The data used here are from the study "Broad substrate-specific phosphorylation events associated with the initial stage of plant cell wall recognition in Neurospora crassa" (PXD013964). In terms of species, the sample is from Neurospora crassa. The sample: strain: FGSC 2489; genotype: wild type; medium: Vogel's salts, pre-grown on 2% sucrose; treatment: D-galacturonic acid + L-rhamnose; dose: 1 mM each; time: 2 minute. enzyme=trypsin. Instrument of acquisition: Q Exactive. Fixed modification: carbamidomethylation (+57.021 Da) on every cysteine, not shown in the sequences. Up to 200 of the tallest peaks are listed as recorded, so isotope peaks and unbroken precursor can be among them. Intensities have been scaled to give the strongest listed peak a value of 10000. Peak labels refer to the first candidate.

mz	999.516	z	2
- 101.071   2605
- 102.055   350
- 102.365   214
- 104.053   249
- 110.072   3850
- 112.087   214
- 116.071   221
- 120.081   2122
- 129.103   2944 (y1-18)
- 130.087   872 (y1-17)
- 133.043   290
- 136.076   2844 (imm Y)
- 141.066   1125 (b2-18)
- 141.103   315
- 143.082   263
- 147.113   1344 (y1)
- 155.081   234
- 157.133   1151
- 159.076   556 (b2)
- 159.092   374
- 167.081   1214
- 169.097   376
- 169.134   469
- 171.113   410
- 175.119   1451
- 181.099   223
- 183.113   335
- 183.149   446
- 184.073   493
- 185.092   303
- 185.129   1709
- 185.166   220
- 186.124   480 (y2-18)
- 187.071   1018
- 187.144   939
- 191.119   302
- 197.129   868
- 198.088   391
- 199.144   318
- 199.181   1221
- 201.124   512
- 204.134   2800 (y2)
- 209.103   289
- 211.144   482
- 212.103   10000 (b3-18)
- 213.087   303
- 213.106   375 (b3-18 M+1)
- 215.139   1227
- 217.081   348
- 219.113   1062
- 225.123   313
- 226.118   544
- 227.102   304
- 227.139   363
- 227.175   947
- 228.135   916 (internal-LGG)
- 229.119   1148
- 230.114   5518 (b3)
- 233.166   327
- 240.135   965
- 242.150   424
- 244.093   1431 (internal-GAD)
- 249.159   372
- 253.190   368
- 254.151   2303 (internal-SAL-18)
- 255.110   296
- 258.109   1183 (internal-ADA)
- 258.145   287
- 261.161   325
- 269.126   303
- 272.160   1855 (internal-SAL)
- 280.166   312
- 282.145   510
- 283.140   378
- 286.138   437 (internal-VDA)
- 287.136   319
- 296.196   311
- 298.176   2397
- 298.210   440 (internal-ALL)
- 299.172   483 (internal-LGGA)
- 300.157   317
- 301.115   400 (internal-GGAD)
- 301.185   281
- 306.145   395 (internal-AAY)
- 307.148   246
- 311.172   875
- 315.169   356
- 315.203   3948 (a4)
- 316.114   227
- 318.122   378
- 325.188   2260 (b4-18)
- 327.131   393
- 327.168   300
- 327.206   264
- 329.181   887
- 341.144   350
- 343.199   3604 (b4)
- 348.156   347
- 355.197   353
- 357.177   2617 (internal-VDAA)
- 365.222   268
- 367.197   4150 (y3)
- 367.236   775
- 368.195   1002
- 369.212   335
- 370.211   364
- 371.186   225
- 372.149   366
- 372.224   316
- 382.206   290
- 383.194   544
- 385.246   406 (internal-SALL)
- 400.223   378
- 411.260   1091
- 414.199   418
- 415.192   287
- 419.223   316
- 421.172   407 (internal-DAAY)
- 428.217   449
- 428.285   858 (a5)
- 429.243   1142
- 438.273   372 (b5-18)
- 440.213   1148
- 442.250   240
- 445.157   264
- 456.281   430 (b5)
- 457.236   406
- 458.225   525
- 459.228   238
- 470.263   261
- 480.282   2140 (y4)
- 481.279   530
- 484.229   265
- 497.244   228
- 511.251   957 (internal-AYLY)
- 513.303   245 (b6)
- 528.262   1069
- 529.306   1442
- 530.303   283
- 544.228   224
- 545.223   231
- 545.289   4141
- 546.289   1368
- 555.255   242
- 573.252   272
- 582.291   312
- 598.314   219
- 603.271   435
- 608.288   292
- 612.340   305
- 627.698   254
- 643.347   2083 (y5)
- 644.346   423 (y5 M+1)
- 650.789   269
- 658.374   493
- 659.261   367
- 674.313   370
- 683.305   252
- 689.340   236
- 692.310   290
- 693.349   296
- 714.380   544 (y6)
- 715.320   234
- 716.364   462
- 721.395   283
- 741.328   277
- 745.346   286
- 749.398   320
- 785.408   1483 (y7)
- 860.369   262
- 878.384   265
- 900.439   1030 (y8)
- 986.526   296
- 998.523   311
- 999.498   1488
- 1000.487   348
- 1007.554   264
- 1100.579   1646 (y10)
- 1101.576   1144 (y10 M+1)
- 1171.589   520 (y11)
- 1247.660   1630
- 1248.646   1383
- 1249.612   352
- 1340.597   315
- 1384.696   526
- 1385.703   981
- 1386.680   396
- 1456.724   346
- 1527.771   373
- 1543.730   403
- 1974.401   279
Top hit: ASALLGGADAATVDAAYLYGK
Match probability: 0.99
Monoisotopic mass: 1997.0106 Da; Bond coverage: 15 of 20; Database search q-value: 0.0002; From protein: Probable hexaprenyl pyrophosphate synthase, mitochondrial (NCU02305, Q7S565); Protein's organism: Neurospora crassa; Neutral mass: 1997.017 Da